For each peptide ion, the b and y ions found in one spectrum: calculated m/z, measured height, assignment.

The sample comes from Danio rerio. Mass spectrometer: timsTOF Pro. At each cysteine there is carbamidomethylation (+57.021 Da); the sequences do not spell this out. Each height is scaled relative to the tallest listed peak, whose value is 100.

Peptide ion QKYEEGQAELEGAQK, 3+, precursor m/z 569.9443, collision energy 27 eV
257.161	56	b2
275.171	14	y2
323.182	60	y6(2+)
339.658	24	b5(2+)
346.208	25	y3
368.169	53	b6(2+)
387.703	45	y7(2+)
403.230	99	y4
420.224	48	b3
432.198	52	b7(2+)
467.717	57	b8(2+)
487.251	59	y9(2+)
532.238	28	b9(2+)
532.273	100	y5
549.267	15	b4
580.283	11	y11(2+)
644.804	11	y12(2+)
645.357	51	y6
653.302	77	b11(2+)
678.309	16	b5
717.331	27	b13(2+)
726.336	35	y13(2+)
735.331	34	b6
774.399	75	y7
845.436	74	y8
863.389	56	b7
934.427	26	b8
973.495	45	y9
1063.469	30	b9
1159.559	28	y11
1176.553	10	b10

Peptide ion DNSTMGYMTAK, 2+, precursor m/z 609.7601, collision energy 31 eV
218.150	20	y2
230.077	6	b2
317.109	21	b3
319.198	16	y3
418.157	29	b4
450.238	43	y4
549.197	29	b5
606.219	15	b6
613.301	35	y5
670.323	100	y6
801.363	78	y7
902.411	51	y8
989.443	31	y9

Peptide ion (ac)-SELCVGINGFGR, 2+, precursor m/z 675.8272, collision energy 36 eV
232.140	24	y2
259.092	31	b2
372.177	93	b3
379.209	24	y3
436.230	9	y4
532.207	50	b4
550.273	26	y5
631.276	18	b5
663.357	8	y6
688.297	15	b6
720.379	100	y7
819.447	11	y8
979.478	30	y9

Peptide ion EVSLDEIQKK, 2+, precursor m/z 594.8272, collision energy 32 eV
229.118	8	b2
275.208	38	y2
316.150	49	b3
403.266	100	y3
516.350	30	y4
544.261	38	b5
645.393	25	y5
673.304	20	b6
760.420	93	y6
873.504	20	y7
960.536	39	y8

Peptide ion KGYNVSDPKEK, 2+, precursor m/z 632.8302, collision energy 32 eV
276.155	10	y2
349.187	4	b3
404.250	9	y3
463.230	10	b4
501.303	100	y4
562.298	11	b5
616.330	6	y5
649.330	4	b6
703.362	9	y6
764.357	35	b7
802.430	7	y7
861.410	3	b8
916.473	6	y8
989.505	6	b9
1079.537	2	y9
1118.548	7	b10
1136.558	5	y10

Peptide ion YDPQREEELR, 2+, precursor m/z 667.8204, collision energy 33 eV
288.203	100	y2
417.246	13	y3
546.288	36	y4
660.310	26	b5
675.331	19	y5
789.353	7	b6
918.395	14	b7
1047.438	23	b8
1160.522	45	b9

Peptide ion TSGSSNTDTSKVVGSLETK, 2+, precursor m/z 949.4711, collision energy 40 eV
248.160	96	y2
377.203	16	y3
490.287	72	y4
577.319	42	y5
634.341	100	y6
635.263	16	b7
733.409	61	y7
750.290	51	b8
832.477	18	y8
938.370	16	b10
1047.604	60	y10
1148.652	63	y11
1165.533	35	b12
1263.679	16	y12